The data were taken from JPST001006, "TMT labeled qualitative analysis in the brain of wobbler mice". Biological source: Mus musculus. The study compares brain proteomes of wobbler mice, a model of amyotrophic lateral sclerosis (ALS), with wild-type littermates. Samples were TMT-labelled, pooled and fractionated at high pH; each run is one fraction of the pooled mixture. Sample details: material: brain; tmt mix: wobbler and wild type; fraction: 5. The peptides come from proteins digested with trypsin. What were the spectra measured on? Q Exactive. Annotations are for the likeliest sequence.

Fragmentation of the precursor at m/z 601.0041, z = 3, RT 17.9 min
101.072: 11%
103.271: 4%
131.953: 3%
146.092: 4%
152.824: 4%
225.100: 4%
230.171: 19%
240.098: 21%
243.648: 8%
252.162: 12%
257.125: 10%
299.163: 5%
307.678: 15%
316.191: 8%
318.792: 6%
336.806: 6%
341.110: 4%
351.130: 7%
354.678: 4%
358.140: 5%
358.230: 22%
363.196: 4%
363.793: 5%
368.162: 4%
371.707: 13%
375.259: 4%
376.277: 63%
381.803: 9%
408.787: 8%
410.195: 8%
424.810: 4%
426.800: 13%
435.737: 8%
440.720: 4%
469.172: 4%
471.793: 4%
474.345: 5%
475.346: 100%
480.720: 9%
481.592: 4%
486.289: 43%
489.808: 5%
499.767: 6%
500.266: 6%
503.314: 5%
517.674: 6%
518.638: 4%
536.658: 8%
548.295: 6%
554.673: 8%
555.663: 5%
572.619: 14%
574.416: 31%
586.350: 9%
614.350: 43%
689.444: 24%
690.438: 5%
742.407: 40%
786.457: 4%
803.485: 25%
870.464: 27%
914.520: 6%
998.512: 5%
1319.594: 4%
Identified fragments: y1+ at 376.277, y2+ at 475.346, y3+ at 574.416, y4+ at 689.444, y5+ at 803.485, b1+ at 358.230, b2+ at 486.289, b3+ at 614.350, b4+ at 742.407, b5+ at 870.464, y5-NH3+ at 786.457, y6-NH3+ at 914.520, a3+ at 586.350, internal QQ at 257.125, internal QND at 358.140, imm. Q at 101.072, whole tag at 230.171
Best hit: (tmt)-QQQQQQNDVVK(tmt)
Match probability: 0.99
Elemental formula: C70[13C]8H131N21[15N]2O25
Precursor mass error: +0.5 ppm
Share of listed intensity explained: 61%
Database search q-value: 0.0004
Protein's organism: Mus musculus
Neutral mass: 1799.990 Da
Residues whose order the peaks leave open: none